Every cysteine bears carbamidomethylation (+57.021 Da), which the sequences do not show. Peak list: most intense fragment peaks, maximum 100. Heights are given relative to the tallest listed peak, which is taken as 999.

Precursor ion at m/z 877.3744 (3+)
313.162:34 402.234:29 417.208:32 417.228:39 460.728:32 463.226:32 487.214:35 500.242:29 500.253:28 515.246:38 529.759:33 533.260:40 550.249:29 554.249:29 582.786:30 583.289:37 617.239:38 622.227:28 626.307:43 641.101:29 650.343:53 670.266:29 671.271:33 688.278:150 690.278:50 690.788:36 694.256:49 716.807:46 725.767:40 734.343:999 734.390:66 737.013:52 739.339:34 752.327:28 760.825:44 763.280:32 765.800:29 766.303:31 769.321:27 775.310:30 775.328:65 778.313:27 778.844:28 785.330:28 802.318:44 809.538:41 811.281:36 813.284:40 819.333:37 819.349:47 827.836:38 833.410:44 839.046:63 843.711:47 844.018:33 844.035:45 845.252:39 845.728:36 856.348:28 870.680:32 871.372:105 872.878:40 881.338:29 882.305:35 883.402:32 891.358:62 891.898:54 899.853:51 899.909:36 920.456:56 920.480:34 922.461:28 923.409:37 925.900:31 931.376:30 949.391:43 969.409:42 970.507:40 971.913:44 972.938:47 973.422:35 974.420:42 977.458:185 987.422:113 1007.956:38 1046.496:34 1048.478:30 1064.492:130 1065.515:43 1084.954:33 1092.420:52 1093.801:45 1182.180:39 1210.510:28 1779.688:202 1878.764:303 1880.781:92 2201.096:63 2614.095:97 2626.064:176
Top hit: SPSEESAPTTSPES[+79.9663]VSGSVPSSGSSGR
Probability: 0.55
Other candidates: SPSEESAPTTS[+79.9663]PESVSGSVPSSGSSGR - 0.40
Protein: UV excision repair protein RAD23 homolog A (RAD23A, P54725)
Fragment ions (first sequence): 734.343 (y8) | 1878.764 (b19-18) | 1779.688 (b18-18) | 977.458 (y11) | 688.278 (b7) | 1064.492 (y12) | 987.422 (b10) | 871.372 (precursor-18^3) | 920.456 (y10) | 833.410 (y9) | 971.913 (y20^2) | 969.409 (b10-18) | 872.878 (y18^2) | 617.239 (b6) | 923.409 (y19^2) | 1046.496 (y12-18) | 460.728 (y10^2) | 463.226 (y5) | 417.208 (y9^2) | 550.249 (y6) | 670.266 (b7-18) | 785.330 (b8) | 778.844 (y16^2)

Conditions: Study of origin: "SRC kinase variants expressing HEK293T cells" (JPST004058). Sample organism: Homo sapiens. Sample conditions: strain: HEK293T; material: cell lysate; extract: TiO2 phosphopeptide enrichment. Digestion enzyme: trypsin.